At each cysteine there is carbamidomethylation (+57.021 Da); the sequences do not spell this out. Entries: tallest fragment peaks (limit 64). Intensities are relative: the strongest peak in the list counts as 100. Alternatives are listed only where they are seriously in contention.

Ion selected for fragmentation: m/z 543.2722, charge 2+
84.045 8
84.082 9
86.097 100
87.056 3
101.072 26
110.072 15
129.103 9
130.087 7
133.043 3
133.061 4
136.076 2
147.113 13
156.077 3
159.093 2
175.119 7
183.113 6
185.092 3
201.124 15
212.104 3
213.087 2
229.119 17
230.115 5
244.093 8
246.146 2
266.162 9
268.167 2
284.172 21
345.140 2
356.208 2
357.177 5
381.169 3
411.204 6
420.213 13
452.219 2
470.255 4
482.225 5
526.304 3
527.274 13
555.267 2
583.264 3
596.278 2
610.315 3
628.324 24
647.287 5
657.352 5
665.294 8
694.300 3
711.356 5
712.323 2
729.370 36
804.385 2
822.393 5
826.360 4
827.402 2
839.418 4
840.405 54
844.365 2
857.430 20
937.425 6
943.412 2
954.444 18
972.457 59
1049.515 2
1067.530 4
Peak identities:
147.113 y(1)
284.172 y(2)
470.255 y(3)
527.274 y(4)
628.324 y(5)
729.370 y(6)
857.430 y(7)
972.457 y(8)
229.119 b(2)
357.177 b(3)
129.103 y(1)-H2O
130.087 y(1)-NH3
266.162 y(2)-H2O
610.315 y(5)-H2O
711.356 y(6)-H2O
839.418 y(7)-H2O
840.405 y(7)-NH3
420.213 y(7)-H2O²⁺
954.444 y(8)-H2O
201.124 a(2)
212.104 QT-H2O internal
230.115 QT internal
244.093 DQ internal
345.140 DQT internal
381.169 GWH internal
84.045 Imm-Q-NH3
84.082 Imm-K-NH3
86.097 Imm-L/I
101.072 Imm-Q
110.072 Imm-H
159.093 Imm-W
Possible sequences: {"IDQTTGWHK": 0.99}
Modified residues: none; Precursor mass error: -0.3 ppm; Matched intensity: 82%; Measured neutral mass: 1084.530 Da

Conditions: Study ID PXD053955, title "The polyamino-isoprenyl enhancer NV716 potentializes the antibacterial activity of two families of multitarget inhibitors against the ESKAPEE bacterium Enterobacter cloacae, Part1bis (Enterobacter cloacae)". Sample species: Enterobacter cloacae. Recorded for this sample: strain: ATCC 23355; material: cell lysate; extract: streptavidin enrichment of click-labelled proteins. Digest: trypsin. Measurements were performed with Q Exactive Plus as the instrument. The peak lists were processed by MaxQuant, which moves fragments of known charge to their 1+ m/z.